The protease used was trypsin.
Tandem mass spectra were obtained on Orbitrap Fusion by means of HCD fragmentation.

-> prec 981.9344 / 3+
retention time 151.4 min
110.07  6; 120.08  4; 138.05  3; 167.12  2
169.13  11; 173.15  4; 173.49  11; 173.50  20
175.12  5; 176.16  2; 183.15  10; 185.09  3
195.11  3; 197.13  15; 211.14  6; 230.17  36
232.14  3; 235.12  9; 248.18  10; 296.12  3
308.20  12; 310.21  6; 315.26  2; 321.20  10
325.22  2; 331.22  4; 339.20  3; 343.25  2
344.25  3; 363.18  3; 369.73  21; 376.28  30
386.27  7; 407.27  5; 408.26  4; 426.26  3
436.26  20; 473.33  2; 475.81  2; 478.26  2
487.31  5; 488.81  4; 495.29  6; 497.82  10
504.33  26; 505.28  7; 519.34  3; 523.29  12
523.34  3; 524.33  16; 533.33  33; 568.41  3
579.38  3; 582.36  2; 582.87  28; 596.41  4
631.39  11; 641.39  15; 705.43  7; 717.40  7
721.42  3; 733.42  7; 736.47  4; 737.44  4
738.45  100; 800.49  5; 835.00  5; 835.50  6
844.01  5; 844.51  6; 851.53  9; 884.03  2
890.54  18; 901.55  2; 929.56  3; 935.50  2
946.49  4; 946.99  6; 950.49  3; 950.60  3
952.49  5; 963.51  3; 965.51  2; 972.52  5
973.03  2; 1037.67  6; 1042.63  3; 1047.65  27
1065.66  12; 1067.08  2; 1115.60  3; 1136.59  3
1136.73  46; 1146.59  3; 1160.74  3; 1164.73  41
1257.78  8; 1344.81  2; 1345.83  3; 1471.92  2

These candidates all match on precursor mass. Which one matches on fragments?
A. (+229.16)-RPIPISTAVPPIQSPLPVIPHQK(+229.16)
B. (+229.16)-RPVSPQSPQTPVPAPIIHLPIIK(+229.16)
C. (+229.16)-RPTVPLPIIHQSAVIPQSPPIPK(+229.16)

Chosen: A ((+229.16)-RPIPISTAVPPIQSPLPVIPHQK(+229.16)).

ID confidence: 0.99
Identified fragments:
y1: 376.28
y2: 504.33
y3: 641.39
y3^2: 321.20
y4: 738.45
y4^2: 369.73
y5: 851.53
y5^2: 426.26
y6: 950.60
y6^2: 475.81
y7: 1047.65
y7^2: 524.33
y8: 1160.74
y9: 1257.78
y10: 1344.81
y14^2: 890.54
b1: 386.27
b3: 596.41
b7^2: 497.82
b8: 1065.66
b8^2: 533.33
b9: 1164.73
b9^2: 582.87
b10^2: 631.39
b12: 1471.92
b12^2: 736.47
b13^2: 800.49
b14^2: 844.01
y2-NH3: 487.31
y4-NH3: 721.42
b3-NH3: 579.38
b7-H2O^2: 488.81
b14-H2O^2: 835.00
b14-NH3^2: 835.50
b15-NH3^2: 884.03
a3: 568.41
a8: 1037.67
a9: 1136.73
int PP-CO: 167.12
int VP-CO: 169.13
int PI-CO: 183.15
int SP: 185.09
int PP: 195.11
int VP: 197.13
int PI: 211.14
int PH: 235.12
int PIP: 308.20
int LPV: 310.21
int PIQ: 339.20
int PHQ: 363.18
int VPPI: 407.27
int PPIQ: 436.26
int PPIQS: 523.29
imm(H): 110.07
tag ion: 230.17
b14^2 isotope: 844.51